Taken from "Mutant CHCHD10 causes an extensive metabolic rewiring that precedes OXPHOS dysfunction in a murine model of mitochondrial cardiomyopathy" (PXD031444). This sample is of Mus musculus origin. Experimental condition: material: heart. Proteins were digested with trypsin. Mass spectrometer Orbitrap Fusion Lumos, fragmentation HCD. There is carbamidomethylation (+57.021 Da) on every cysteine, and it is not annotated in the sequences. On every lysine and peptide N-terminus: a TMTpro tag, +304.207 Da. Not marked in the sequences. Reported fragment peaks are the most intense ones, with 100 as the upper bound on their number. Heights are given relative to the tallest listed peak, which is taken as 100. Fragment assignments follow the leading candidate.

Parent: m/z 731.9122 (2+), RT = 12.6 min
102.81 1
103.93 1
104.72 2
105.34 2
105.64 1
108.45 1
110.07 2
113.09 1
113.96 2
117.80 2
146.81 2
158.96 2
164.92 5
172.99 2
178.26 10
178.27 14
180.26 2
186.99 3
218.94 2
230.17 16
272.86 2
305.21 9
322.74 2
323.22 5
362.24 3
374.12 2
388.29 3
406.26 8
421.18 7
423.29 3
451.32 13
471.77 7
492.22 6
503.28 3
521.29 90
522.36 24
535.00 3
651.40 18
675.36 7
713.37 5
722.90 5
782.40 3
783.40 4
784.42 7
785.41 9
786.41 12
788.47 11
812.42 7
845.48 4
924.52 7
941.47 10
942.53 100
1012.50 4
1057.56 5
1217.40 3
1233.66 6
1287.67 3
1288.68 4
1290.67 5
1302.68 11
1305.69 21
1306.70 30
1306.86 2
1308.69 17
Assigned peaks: imm H (110.07), whole tag (305.21), b1 (406.26), int(PGHE) (421.18), y1 (451.32), y6++ (471.77), int(PGHEA) (492.22), b2-H2O (503.28), b2 (521.29), y2 (522.36), y3 (651.40), b4 (675.36), p-H2O++ (722.90), b5 (812.42), y5 (845.48), y6-H2O (924.52), b6 (941.47), y6 (942.53), b7 (1012.50), y7 (1057.56)
Hits:
- TDPGHEAK (firm)
Elemental formula: C51[13C]14H105N13[15N]4O20
Monoisotopic mass: 1461.8073 Da
Explained intensity: 57%
Backbone bonds with an ion: 7 of 7
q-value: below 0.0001
Source protein: Complement C3 (C3, P01027)
Residues: 479-486
Precursor neutral mass: 1461.810 Da